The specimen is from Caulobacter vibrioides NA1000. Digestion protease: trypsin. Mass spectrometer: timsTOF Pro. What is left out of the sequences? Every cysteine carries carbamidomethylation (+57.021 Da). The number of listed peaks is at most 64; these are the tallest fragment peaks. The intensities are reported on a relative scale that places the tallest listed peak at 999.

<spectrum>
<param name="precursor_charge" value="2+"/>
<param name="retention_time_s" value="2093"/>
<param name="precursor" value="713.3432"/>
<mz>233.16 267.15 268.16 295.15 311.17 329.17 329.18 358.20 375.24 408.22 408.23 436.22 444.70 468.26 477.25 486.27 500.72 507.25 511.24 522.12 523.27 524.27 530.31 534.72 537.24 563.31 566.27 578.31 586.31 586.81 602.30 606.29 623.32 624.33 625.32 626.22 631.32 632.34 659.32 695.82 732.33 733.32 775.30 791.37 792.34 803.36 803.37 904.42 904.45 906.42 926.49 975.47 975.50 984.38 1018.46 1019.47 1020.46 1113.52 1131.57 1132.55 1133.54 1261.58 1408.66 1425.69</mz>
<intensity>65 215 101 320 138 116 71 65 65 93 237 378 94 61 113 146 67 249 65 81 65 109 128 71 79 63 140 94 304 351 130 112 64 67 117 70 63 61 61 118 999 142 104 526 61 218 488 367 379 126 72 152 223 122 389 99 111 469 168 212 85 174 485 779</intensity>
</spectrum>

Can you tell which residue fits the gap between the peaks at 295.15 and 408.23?
The residue matching the gap of 113.08 is leucine or isoleucine (L/I), residue mass 113.08.

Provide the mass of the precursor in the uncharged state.
It comes to 1424.672 Da, via (m/z − 1.00728) × 2.

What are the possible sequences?
FFLNTAMDQNPK
Certainty: very high, 99%
Alternatives: none found

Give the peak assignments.
a2 267.15; b2 295.15; LNT-H2O internal 311.17; LNT internal 329.18; y3 358.20; b3 408.23; y4-H2O 468.26; y4 486.27; y9-H2O++ 500.72; y10++ 566.27; b5-NH3 606.29; b5 623.32; y6 732.33; y7 803.37; y8 904.42; y9 1018.46; y10-H2O 1113.52; y10 1131.57; b11-H2O 1261.58

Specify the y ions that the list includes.
y3, y4, y6, y7, y8, y9 and y10.

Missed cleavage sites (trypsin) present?
None were missed.

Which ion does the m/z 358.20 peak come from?
m/z 358.20, ion y3, the last 3 residues (NPK), charge 1+.